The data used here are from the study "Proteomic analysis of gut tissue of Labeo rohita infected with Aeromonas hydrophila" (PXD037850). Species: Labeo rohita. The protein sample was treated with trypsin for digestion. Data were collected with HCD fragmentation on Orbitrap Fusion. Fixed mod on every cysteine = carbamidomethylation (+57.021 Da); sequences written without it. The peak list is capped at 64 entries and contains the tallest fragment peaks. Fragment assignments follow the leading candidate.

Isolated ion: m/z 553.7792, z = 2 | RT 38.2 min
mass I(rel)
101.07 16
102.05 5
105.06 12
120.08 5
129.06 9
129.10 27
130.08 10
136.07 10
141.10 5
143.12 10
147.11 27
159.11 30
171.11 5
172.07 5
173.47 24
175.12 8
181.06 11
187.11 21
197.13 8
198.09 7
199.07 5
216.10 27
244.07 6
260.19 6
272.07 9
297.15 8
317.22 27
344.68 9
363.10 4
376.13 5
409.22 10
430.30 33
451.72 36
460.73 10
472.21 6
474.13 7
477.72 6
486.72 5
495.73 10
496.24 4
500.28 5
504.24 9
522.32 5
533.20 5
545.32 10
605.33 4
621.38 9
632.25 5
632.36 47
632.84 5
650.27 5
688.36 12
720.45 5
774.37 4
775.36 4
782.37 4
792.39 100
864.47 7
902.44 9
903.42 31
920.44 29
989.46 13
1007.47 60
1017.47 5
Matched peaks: {"147.11": "y1", "260.19": "y2", "317.22": "y3", "430.30": "y4", "545.32": "y5", "632.36": "y6", "792.39": "y7", "920.44": "y8", "460.73": "y8++", "1007.47": "y9", "504.24": "y9++", "187.11": "b2", "129.10": "y1-H2O", "130.08": "y1-NH3", "774.37": "y7-H2O", "775.36": "y7-NH3", "902.44": "y8-H2O", "903.42": "y8-NH3", "451.72": "y8-H2O++", "989.46": "y9-H2O", "495.73": "y9-NH3++", "297.15": "b3-H2O", "159.11": "a2", "143.12": "internal LG-CO", "171.11": "internal LG", "198.09": "internal SQ-H2O", "216.10": "internal SQ", "363.10": "internal CSD", "376.13": "internal SQC", "101.07": "imm Q"}
Suggested sequence: VSQCSDLGLK - very strong, 99%
Modifications: only the fixed ones | Calculated mass: 1105.5438 Da | Precursor mass error: +0.1 ppm | Share of listed intensity explained: 72% | Bond coverage: 9 of 9 | Neutral mass: 1105.544 Da